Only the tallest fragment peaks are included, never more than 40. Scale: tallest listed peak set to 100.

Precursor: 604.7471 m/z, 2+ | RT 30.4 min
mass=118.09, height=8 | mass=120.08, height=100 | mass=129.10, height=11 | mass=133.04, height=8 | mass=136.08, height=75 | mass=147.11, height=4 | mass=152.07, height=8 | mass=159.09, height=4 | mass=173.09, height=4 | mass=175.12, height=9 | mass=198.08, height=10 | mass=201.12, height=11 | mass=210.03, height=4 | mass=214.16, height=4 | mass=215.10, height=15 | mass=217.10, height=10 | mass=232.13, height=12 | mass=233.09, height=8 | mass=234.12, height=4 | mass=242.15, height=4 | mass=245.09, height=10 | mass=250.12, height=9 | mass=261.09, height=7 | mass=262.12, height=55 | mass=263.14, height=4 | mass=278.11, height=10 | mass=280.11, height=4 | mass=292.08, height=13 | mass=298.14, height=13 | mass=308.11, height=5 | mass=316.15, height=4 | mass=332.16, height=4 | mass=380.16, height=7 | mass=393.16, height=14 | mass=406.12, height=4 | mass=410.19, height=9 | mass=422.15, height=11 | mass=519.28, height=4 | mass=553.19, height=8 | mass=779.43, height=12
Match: FNMC(cam)FNYNV
Est. probability: 0.99
Modifications: carbamidomethylation on C4
Error: +0.5 ppm
Matched intensity: 70%
From protein: Mucin-5B (MUC5B, Q9HC84)
Peptide ends: one end was not made by the enzyme
Residues whose order the peaks leave open: F1-N2, F5-Y7
Annotation: y1 +V (118.09), y2 +N (232.13), b2 +FN (262.12), b3 +M (393.16), b4 +C(cam) (553.19), y2-NH3 (215.10), b2-NH3 (245.09), a2 (234.12), NY-CO internal (250.12), NY internal (278.11), C(cam)F-CO internal (280.11), MC(cam) internal (292.08), C(cam)F internal (308.11), NMC(cam) internal (406.12), C(cam)FN internal (422.15), immonium F (120.08), immonium C(cam) (133.04), immonium Y (136.08)

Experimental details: The origin of the sample is Homo sapiens. Experimental condition: material: sputum. Enzymatic digestion was performed using trypsin. Data acquired on Q Exactive HF.